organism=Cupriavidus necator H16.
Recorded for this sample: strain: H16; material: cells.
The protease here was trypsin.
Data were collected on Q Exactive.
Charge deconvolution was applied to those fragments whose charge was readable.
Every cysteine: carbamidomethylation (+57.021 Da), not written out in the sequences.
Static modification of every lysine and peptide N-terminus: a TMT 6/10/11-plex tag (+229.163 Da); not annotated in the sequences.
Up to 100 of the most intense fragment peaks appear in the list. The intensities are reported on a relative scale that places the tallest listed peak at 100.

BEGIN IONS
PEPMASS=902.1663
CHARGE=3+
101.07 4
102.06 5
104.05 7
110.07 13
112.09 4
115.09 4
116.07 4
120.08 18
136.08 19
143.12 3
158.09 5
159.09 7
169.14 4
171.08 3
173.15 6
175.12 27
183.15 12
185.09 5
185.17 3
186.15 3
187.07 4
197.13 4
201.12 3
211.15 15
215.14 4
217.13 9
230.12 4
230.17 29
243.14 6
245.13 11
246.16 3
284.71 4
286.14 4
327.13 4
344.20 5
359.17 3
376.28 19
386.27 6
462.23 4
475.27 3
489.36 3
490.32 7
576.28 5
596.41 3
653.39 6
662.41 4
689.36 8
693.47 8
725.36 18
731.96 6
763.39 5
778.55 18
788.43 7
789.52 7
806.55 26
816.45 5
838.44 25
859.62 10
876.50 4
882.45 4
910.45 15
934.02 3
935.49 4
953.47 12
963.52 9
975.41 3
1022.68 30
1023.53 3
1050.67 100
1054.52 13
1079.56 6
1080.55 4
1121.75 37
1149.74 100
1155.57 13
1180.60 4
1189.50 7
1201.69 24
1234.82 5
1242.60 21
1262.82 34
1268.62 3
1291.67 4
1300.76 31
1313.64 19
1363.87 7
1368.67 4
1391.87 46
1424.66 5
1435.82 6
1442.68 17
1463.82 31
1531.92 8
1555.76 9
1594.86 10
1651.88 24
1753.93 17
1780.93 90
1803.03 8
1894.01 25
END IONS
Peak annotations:
ion	m/z
y1+	175.12
y2+	246.16
y4+	475.27
y6+	725.36
y7+	838.44
y8+	953.47
y9+	1054.52
y10+	1155.57
y11+	1242.60
y12+	1313.64
y13+	1442.68
y14+	1555.76
b1+	386.27
b3+	596.41
b4+	693.47
b5+	806.55
b7+	1050.67
b8+	1149.74
b9+	1262.82
b10+	1391.87
b11++	731.96
y1-NH3+	158.09
y13-H2O+	1424.66
b5-NH3+	789.52
b12-H2O+	1531.92
a5+	778.55
a7+	1022.68
a8+	1121.75
a9+	1234.82
a10+	1363.87
internal PI-CO	183.15
internal IS	201.12
internal PI	211.15
internal IE-CO	215.14
internal PF-CO	217.13
internal TQ	230.12
internal IE	243.14
internal PF	245.13
internal PFV	344.20
immonium Q	101.07
immonium E	102.06
immonium R-NH3	112.09
immonium F	120.08
immonium Y	136.08
whole tag	230.17
ID: RPIPLPFVIEASTTDISYTQAR
Confidence in the match: high, 99%
Elemental formula: C120[13C]4H199N30[15N]O36; Calculated monoisotopic mass: 2703.4799 Da; Mass error: -1.0 ppm; Explained intensity: 60%; Backbone bonds with an ion: 17 of 21; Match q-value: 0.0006; Observed mass: 2703.477 Da